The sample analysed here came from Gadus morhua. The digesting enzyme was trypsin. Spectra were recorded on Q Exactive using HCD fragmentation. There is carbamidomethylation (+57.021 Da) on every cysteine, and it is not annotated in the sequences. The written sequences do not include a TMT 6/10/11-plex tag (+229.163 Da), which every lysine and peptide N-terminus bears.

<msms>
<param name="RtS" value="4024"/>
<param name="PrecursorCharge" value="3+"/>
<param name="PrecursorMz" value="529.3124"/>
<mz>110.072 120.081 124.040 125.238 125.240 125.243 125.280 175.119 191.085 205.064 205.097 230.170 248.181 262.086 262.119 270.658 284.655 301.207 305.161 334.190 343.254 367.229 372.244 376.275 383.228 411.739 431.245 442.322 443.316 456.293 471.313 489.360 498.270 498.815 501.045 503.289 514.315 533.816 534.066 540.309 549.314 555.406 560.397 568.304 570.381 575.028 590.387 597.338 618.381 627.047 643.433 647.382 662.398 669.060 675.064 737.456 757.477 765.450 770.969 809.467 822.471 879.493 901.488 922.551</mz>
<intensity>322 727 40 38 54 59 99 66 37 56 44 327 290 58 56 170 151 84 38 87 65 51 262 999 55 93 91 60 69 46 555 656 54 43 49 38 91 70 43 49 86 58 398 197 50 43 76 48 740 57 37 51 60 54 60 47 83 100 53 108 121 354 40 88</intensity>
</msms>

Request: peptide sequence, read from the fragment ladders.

The precursor appears at m/z 529.3124 with charge 3+; its neutral mass is 1584.915 Da.

Start at 19.018 (water plus a proton) and follow the y series from the C-terminus:
y1 376.275: +357.257 = K(+229.16)
y2 489.360: +113.085 = L/I
y3 560.397: +71.037 = A
From the final y ion to the whole peptide (MH+): 1025.53 = a gap, left open

b-ion ladder, read starting at the N-terminus, from a single proton (1.007):
b1 301.207: +300.200 = A with the terminal +229.16
b2 372.244: +71.037 = A
b3 471.313: +99.069 = V
b4 618.381: +147.068 = F
b5 765.450: +147.069 = F
b6 822.471: +57.021 = G
b7 879.493: +57.022 = G

Given the precursor mass, the b ion at 879.493 and the y ion at 560.397 break bonds that are 147.04 apart: M(+15.99)

For the matched peptide, AAVFFGGM(ox)AIK, the calculated mass is 1584.910 Da. The masses do not tell L from I, so that choice is not read from the ladders.

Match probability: 99%
Peak labels: 376.275 -> y1; 618.381 -> b4; 120.081 -> immonium F; 489.360 -> y2; 471.313 -> b3; 560.397 -> y3; 879.493 -> b7; 230.170 -> cleaved tag; 372.244 -> b2; 822.471 -> b6; 765.450 -> b5; 301.207 -> b1; 757.477 -> y6-CH4SO; 590.387 -> a4; 443.316 -> a3; 262.086 -> GGM(ox) internal; 205.064 -> GM(ox) internal; 262.119 -> FGG internal; 737.456 -> a5; 205.097 -> FG internal; 643.433 -> y4-CH4SO